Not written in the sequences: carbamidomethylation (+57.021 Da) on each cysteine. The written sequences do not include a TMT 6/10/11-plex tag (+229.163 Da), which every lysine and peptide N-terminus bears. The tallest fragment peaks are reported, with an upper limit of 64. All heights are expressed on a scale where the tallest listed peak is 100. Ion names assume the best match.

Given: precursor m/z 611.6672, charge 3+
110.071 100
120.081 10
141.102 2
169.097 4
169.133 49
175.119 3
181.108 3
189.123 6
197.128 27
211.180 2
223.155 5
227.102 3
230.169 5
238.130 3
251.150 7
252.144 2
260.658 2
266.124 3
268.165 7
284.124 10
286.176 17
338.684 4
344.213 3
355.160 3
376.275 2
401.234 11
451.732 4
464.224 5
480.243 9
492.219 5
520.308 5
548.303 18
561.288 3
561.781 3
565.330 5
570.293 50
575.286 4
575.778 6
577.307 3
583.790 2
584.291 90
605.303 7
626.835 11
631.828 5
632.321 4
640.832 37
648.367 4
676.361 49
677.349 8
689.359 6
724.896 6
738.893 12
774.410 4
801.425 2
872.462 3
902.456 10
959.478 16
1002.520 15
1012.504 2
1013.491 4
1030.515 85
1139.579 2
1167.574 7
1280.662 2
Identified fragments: 189.12 y2 +VA; 286.18 y3 +P; 344.21 b1 +N; 401.23 b2 +G; 548.30 b3 +F; 676.36 b4 +Q; 902.46 b6 +PE; 959.48 b7 +G; 1030.52 b8 +A; 1167.57 b9 +H; 584.29 b9++; 1280.66 b10 +L; 640.83 b10++; 689.36 b11++ +P; 738.89 b12++ +V; 774.41 b13++ +A; 268.17 y3-H2O; 1012.50 b8-H2O; 1013.49 b8-NH3; 575.29 b9-H2O++; 575.78 b9-NH3++; 631.83 b10-H2O++; 632.32 b10-NH3++; 520.31 a3; 648.37 a4; 1002.52 a8; 1139.58 a9; 141.10 internal AP-CO; 169.10 internal AP; 169.13 internal PV-CO; 197.13 internal PV; 223.16 internal HL-CO; 227.10 internal PE; 251.15 internal HL; 266.12 internal GAH; 284.12 internal PEG; 355.16 internal QPE; 492.22 internal PEGAH; 605.30 internal PEGAHL; 110.07 imm(H); 120.08 imm(F); 230.17 intact tag
Interpretation: NGFQPEGAHLPVAPVA [99%]
Modified residues: only the fixed ones
Calculated mass: 1831.9784 Da
Matched intensity: 83%
Bond coverage: 13 of 15
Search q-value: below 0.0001
Observed mass: 1831.980 Da
Order taken from the database: P5-E6, V15-A16

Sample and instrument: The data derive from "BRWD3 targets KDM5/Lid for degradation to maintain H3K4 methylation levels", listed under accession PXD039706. Species: Drosophila melanogaster. Sample details: material: embryos; time: 18-24 h after egg laying; extract: anti-HA immunoprecipitation; mixed conditions: BRWD3-HA IP and Oregon-R control IP, 3 replicates each. The digestion used trypsin. Fragmentation: HCD; instrument: Orbitrap Fusion.